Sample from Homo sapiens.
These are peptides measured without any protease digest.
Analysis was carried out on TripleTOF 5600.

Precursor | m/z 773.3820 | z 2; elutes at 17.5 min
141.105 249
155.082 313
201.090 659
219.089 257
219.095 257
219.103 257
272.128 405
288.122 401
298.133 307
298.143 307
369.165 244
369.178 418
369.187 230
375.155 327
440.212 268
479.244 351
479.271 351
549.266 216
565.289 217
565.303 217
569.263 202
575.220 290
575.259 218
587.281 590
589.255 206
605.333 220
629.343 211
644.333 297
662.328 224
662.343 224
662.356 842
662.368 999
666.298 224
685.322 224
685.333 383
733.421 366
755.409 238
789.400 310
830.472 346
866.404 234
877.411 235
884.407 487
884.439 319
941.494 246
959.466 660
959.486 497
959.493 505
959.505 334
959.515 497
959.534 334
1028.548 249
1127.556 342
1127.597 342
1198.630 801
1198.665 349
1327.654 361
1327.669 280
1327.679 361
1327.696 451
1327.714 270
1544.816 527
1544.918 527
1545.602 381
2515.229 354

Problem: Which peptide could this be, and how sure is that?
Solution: GPPPEALPAEPAAEAE
Match confidence: 99%

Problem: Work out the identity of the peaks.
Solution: 155.082 [b2], 201.090 [y2-18], 219.095 [y2], 272.128 [internal AAE], 298.143 [internal PEA], 369.178 [internal AEPA], 440.212 [internal PAAEA], 549.266 [b6], 569.263 [y6-18], 587.281 [y6], 605.333 [internal PPPEAL], 644.333 [b7-18], 662.356 [b7], 866.404 [y9-18], 884.407 [y9], 941.494 [b10-18], 959.486 [b10], 1127.556 [b12], 1198.630 [b13], 1327.654 [b14]

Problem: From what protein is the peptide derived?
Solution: E3 ubiquitin-protein ligase RNF19B (RNF19B, Q6ZMZ0), residues 74 to 89.